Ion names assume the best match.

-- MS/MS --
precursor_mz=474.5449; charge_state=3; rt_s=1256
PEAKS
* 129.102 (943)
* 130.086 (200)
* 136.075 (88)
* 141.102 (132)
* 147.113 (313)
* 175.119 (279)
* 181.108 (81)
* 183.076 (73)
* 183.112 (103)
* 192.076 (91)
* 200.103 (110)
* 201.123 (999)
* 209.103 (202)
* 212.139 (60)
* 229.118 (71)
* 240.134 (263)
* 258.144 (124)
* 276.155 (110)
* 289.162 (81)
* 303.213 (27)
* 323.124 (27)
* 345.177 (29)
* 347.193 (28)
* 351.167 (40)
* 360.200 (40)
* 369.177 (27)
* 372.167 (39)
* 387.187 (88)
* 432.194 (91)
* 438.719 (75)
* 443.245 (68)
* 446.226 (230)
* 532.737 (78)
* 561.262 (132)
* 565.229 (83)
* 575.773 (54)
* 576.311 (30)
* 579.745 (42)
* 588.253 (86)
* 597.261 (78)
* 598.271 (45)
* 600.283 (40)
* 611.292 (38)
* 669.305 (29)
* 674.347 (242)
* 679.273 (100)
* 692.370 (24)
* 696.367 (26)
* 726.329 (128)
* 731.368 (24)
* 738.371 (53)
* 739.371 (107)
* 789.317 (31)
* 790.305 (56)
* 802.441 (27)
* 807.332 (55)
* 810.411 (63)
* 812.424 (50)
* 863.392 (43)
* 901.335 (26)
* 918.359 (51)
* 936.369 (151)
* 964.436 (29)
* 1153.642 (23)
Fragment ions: a2 201.12 | y1-H2O 129.10 | y1 147.11 | y1-NH3 130.09 | y7 936.37 | b6-NH3 726.33 | y2-H2O 258.14 | y2 276.16 | y5 679.27 | y3-H2O 387.19 | y9-H2O 2+ 588.25 | y4 565.23 | y9 2+ 597.26 | y8 2+ 532.74 | b2 229.12 | y6-NH3 790.31 | y6 807.33 | y7-H2O 918.36 | b5-NH3 598.27 | y6-H2O 789.32
Hits:
  DLEKEQNC[+57.0215]EEK (high, 99%)
Calculated monoisotopic mass: 1420.6140 Da
Mass error: -0.8 ppm
Intensity explained: 53%
Backbone bonds with an ion: 8 of 10
Protein's organism: Homo sapiens
Precursor neutral mass: 1420.613 Da

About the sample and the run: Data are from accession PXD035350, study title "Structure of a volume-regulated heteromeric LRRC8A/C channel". The study covers Homo sapiens and Mus musculus. The proteins underwent trypsin digestion. The instrument in this experiment was Orbitrap Exploris 480.